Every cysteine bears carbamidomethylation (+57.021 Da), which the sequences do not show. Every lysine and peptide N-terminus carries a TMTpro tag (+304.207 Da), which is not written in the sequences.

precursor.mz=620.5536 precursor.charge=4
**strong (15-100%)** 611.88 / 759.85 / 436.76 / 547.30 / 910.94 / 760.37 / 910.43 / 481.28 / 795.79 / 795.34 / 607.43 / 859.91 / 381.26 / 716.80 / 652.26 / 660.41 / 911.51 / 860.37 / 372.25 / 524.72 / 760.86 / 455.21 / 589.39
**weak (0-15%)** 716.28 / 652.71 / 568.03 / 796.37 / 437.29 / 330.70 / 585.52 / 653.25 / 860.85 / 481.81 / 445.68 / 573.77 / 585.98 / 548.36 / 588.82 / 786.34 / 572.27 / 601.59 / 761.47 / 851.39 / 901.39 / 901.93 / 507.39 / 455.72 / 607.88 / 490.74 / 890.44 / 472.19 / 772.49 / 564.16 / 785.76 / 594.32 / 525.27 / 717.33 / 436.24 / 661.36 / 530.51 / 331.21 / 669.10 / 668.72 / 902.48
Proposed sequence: NQLTEASQCYAHPTGPGSTR
Confidence in the match: 99%
Runners-up: none in contention
Modifications: only the fixed ones
Calculated monoisotopic mass: 2478.1882 Da
Mass error: -1.2 ppm
Matched intensity: 31%
Cleavages seen: 10 of 19
Protein: Choice-of-anchor A family protein (KY5_0764, A0A291Q2F1)
Protein positions: 194-213
Taxon: Streptomyces formicae
Measured neutral mass: 2478.185 Da
Order taken from the database: N1-Q2, A11-H12, P13-R20
Explained peaks:
mz,ion
772.49,y8
490.74,y10++
572.27,y11++
652.26,y12++
716.80,y13++
759.85,y14++
795.79,y15++
859.91,y16++
573.77,y16+++
910.43,y17++
607.43,y17+++
547.30,b2
660.41,b3
890.44,b5
786.34,b11++ or y15-H2O++
548.36,b2 M+1
661.36,b3 M+1

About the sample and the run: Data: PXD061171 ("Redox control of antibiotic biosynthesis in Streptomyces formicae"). The sample was sourced from Streptomyces formicae. Conditions of this sample: material: whole-cell biomass; medium: SFM agar; time: 5 days growth. Proteins were proteolysed with trypsin. Acquisition details: instrument Orbitrap Eclipse, fragmentation CID. Fragment masses are of low resolution, good to about 0.5 m/z.